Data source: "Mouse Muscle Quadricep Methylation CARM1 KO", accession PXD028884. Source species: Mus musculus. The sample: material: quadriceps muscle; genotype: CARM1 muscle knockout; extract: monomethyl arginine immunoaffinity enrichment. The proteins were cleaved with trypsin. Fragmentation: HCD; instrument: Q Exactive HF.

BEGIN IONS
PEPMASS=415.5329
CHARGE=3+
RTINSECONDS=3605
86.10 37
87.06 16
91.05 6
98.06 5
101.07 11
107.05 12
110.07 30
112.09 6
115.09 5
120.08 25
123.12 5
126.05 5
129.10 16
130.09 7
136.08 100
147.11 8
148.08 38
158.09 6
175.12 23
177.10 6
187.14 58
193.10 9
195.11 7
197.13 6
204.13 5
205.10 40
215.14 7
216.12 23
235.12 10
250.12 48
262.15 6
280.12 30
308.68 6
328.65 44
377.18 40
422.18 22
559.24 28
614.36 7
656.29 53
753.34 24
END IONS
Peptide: [Carbamidomethyl]-GYTLPPHC[Carbamidomethyl]SR
Confidence in the match: 0.70
Could also be: another sequence or form, probability 0.30
What each peak is: {"y1 +R": 175.12, "y2 +S": 262.15, "y3 +C[Carbamidomethyl]": 422.18, "y4 +H": 559.24, "y4²⁺": 280.12, "y5 +P": 656.29, "y5²⁺": 328.65, "y6 +P": 753.34, "y6²⁺": 377.18, "y1-NH3": 158.09, "a1": 87.06, "a2": 250.12, "internal TL-CO": 187.14, "internal PP": 195.11, "internal TL-H2O": 197.13, "internal TL": 215.14, "internal PH": 235.12, "immonium L/I": 86.10, "immonium H": 110.07, "immonium R-NH3": 112.09, "immonium Y": 136.08}